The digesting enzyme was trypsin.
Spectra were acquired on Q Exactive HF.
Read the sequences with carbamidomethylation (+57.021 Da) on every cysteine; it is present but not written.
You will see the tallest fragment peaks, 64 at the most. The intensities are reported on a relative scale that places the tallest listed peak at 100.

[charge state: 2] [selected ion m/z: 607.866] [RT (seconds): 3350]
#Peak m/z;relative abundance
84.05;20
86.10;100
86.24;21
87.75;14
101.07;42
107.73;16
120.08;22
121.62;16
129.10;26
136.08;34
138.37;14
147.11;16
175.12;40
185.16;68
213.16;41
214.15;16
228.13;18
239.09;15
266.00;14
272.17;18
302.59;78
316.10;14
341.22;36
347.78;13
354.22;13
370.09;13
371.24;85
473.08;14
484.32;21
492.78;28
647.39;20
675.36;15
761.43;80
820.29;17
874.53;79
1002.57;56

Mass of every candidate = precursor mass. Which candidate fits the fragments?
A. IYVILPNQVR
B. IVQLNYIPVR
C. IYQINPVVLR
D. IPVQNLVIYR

B (IVQLNYIPVR). Number of matched b and y ions: 1 for A, 9 for B, 1 for C and 1 for D.

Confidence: almost certain
Peaks accounted for:
mz,ion
175.12,y1
371.24,y3
484.32,y4
647.39,y5
761.43,y6
874.53,y7
1002.57,y8
213.16,b2
341.22,b3
354.22,y3-NH3
185.16,a2
228.13,int. VQ
84.05,Q-NH3 immonium
86.10,L/I immonium
101.07,Q immonium
136.08,Y immonium